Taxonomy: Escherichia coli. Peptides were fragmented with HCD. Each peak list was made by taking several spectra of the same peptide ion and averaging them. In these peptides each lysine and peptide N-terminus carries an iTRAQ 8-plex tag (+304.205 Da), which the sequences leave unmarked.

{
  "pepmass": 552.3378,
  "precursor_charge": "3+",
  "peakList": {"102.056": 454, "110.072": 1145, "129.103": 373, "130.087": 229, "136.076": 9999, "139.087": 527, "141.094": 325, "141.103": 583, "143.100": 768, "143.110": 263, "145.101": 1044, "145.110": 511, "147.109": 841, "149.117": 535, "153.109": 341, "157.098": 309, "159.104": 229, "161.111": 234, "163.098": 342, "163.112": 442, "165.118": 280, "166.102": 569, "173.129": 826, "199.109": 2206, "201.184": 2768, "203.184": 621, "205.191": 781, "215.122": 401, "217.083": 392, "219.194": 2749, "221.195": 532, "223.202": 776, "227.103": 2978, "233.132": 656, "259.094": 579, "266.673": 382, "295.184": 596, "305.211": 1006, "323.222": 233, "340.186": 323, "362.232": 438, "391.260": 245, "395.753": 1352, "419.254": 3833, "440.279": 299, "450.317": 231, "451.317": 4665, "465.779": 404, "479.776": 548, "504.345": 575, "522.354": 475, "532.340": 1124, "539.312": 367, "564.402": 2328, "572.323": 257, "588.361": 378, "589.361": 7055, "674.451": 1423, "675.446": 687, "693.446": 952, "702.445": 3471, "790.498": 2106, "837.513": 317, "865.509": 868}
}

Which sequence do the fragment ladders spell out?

A precursor at m/z 552.3378 with charge 3+ means a neutral mass of 1653.992 Da.

y ladder from the C-terminus, baseline water + proton = 19.018:
y1 451.317: +432.299 = K(+304.21)
y2 564.402: +113.085 = L/I
y3 693.446: +129.044 = E
y4 790.498: +97.052 = P
MH+ exceeds the last y ion by 864.50, corresponding to residues not identified by this step

b ladder (N-terminus first), start = proton (1.007):
b1 419.254: +418.247 = N with the terminal +304.21
b2 532.340: +113.086 = L/I
b3 589.361: +57.021 = G
b4 702.445: +113.084 = L/I
b5 865.509: +163.064 = Y

For the matched peptide, NIGIYPEIK, the calculated mass is 1653.992 Da. Caveat: nothing in these steps tells L from I.

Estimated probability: 0.99
Fragment ions: 136.076 imm. Y; 589.361 b3; 451.317 y1; 419.254 b1; 702.445 b4; 227.103 internal PE; 564.402 y2; 199.109 internal PE-CO; 790.498 y4; 674.451 a4; 395.753 y4++; 532.340 b2; 305.211 intact tag; 693.446 y3; 865.509 b5; 675.446 a4 isotope; 504.345 a2; 102.056 imm. E; 340.186 internal PEI; 837.513 a5; 391.260 a1